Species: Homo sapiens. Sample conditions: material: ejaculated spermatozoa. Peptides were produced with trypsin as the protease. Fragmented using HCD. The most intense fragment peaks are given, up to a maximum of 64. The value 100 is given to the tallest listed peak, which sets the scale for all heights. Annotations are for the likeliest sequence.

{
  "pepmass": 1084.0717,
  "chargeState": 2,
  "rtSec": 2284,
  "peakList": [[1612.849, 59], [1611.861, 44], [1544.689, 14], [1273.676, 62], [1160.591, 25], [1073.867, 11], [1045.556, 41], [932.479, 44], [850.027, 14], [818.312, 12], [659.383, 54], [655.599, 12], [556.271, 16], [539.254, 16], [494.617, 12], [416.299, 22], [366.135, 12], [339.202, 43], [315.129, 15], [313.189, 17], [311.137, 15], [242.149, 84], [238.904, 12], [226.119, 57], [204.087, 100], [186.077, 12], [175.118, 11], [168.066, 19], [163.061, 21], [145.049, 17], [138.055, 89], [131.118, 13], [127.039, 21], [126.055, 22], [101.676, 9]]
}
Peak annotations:
y1 175.118
internal PQ 226.119
b2 242.149
b3 313.189
internal AQD 315.129
internal PQI 339.202
y3 416.299
b5 556.271
y5 659.383
y8 932.479
y9 1045.556
y10 1160.591
y11 1273.676
y14 1611.861
Ranked matches:
- LQAQDPQILDISADQDKIR | 0.99
Modifications: none
Formula: C92H155N27O33
Calculated monoisotopic mass: 2166.1281 Da
Mass error: +0.4 ppm
Share of listed intensity explained: 51%
Protein: Dynein axonemal heavy chain 6 (DNAH6, Q9C0G6)
Species: Homo sapiens
Precursor neutral mass: 2166.129 Da
Residues whose order the peaks leave open: L1-Q2, Q4-D5, P6-I8, S12-D14, Q15-D16, K17-I18